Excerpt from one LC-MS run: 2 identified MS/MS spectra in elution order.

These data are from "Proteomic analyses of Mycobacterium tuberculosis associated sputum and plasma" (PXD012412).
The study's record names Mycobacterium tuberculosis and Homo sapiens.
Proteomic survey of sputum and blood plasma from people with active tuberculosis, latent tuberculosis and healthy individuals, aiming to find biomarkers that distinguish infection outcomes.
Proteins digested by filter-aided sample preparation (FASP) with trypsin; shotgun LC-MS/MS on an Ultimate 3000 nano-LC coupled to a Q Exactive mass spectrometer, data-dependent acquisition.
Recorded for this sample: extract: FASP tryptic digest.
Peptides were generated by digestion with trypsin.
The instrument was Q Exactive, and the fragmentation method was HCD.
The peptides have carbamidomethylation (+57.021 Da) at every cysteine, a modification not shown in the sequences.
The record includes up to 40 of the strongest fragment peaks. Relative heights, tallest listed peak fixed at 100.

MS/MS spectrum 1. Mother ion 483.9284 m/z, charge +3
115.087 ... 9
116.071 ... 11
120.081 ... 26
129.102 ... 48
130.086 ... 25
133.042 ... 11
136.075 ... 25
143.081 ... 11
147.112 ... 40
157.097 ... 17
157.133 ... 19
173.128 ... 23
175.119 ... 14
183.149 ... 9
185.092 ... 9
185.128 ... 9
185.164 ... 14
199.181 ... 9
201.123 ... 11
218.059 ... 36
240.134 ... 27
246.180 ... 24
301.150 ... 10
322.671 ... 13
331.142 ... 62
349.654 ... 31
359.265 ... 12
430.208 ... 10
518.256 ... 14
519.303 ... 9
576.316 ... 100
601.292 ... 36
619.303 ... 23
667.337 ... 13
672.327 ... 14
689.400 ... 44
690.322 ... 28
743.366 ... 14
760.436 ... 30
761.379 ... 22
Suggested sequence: KSTSGGTAALGCLVK
Est. probability: 99%
Elemental formula: C60H108N18O21S | Matched intensity: 68% | Measured neutral mass: 1448.763 Da | Termini: one end was not made by the enzyme | Residues whose order the peaks leave open: K1-G6, G11-C12
Fragment annotation: AA-CO internal at 115.087 | y(1)-H2O at 129.102 | y(1)-NH3 at 130.086 | imm C(cam) at 133.042 | AA internal at 143.081 | y(1) at 147.112 | AL-CO internal at 157.133 | AL internal at 185.128 | GC internal at 218.059 | y(2) at 246.180 | b(7)-H2O^2+ at 301.150 | LGC internal at 331.142 | y(3) at 359.265 | GCLV internal at 430.208 | b(6) at 518.256 | y(5) at 576.316 | b(7)-H2O at 601.292 | b(7) at 619.303 | b(8)-H2O at 672.327 | y(6) at 689.400 | b(9)-H2O at 743.366 | y(7) at 760.436 | b(9) at 761.379

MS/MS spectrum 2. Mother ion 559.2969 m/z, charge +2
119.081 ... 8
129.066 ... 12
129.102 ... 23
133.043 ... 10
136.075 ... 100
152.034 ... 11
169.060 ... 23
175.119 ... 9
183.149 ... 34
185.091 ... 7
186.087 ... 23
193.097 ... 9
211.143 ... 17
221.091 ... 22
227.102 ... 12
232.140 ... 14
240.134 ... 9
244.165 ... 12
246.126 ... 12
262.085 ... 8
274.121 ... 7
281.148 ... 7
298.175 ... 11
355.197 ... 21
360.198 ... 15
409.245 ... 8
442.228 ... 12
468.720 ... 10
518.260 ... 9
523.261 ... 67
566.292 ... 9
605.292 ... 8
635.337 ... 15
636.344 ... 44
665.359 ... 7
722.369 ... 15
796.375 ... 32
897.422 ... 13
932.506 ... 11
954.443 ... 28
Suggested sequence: GQPLSPEKYV
Est. probability: 99%
Elemental formula: C51H80N12O16 | Matched intensity: 35% | Measured neutral mass: 1116.579 Da | Termini: one end was not made by the enzyme | Residues whose order the peaks leave open: G1-Q2, P3-L4, P6-E7, Y9-V10
Fragment annotation: imm Y at 136.075 | b(2)-NH3 at 169.060 | b(2) at 186.087 | y(2) at 281.148 | PLS internal at 298.175 | PEK internal at 355.197 | y(3) at 409.245 | SPEK internal at 442.228 | PEKY internal at 518.260 | y(5) at 635.337 | y(6) at 722.369 | y(8) at 932.506